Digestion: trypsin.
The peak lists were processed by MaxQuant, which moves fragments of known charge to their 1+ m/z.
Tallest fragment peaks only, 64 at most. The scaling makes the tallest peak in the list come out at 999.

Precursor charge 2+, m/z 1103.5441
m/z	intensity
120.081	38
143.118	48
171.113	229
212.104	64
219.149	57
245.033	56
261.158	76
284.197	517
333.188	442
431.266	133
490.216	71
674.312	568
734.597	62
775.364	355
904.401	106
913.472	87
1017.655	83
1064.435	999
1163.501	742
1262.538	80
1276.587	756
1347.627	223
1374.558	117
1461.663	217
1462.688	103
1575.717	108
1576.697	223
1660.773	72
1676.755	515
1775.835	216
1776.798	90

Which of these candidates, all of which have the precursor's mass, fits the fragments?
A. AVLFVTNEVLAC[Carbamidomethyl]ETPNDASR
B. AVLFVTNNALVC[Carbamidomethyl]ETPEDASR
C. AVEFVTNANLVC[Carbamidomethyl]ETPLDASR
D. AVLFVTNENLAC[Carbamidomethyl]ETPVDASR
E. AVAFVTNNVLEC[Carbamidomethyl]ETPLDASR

The answer is AVLFVTNNALVC[Carbamidomethyl]ETPEDASR, option B. Ion matches (b and y): 8 for A, 15 for B, 3 for C, 8 for D and 2 for E.

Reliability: very strong, 99%
Annotation: {"y9": 1064.435, "y11": 1276.587, "y10": 1163.501, "y6": 674.312, "b3": 284.197, "y15": 1676.755, "y3": 333.188, "y7": 775.364, "b2": 171.113, "y12": 1347.627, "y13": 1461.663, "y16": 1775.835, "b4": 431.266, "y14": 1575.717, "y8": 904.401, "b9-NH3": 913.472, "internal LF": 261.158, "a2": 143.118, "immonium F": 120.081}